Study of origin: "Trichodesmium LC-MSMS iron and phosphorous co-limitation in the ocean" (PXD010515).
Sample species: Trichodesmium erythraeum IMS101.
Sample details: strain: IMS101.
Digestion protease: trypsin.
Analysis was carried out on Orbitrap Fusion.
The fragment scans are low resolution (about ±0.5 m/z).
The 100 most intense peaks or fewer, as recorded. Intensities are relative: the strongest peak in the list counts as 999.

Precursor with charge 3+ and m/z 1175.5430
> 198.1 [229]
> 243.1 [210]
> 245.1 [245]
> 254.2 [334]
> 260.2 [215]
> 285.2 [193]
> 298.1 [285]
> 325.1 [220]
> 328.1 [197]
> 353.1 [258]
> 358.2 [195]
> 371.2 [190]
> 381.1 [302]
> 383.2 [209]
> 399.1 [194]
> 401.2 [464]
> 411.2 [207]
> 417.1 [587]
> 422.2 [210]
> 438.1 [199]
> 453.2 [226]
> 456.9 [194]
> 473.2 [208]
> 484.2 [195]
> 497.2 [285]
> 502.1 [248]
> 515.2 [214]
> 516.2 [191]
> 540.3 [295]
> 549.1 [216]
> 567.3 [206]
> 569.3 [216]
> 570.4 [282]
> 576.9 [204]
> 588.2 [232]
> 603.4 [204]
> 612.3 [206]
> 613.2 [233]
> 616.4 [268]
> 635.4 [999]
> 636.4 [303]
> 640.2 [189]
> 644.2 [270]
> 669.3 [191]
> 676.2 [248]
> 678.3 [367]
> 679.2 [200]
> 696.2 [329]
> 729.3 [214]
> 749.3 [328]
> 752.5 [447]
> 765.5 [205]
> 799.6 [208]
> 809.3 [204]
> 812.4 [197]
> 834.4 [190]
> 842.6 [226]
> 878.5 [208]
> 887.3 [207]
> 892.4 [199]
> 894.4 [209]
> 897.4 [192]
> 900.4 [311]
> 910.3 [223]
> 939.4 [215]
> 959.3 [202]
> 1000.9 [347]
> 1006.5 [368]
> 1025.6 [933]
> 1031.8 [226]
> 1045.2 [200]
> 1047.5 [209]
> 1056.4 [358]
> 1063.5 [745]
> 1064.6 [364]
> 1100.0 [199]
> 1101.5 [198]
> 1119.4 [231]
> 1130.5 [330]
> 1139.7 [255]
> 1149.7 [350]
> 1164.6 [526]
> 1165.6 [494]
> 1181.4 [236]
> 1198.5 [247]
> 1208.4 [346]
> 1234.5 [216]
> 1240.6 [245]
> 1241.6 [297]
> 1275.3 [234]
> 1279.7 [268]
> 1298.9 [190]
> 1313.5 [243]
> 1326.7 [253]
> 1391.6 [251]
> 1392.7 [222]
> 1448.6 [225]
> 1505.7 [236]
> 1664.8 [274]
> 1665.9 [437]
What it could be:
- GDDELTGGMGDDYLIGDHGTDILTGGAGADSFILR (probable)
Molecular formula: C149H230N40O57S; Calculated mass: 3523.6049 Da; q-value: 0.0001; From protein: peptidylprolyl isomerase (Tery_2705, Q111D0); Neutral mass: 3523.607 Da; Residues whose order the peaks leave open: G1-E4, L5-Y13, L14-T20, D21-L23, G26-A27, A29-D30, S31-F32, I33-R35
Peak identities: 401.2 (y3), 635.4 (y5), 411.2 (y7++), 878.5 (y8), 1006.5 (y10), 1063.5 (y11), 1164.6 (y12), 1505.7 (y15), 1100.0 (y22++), 417.1 (b4), 399.1 (b4-H2O), 613.2 (b6-H2O), 1279.7 (b26-H2O++), 260.2 (a3), 1181.4 (b23++ or y23++), 636.4 (y5 isotope), 1064.6 (y11 isotope)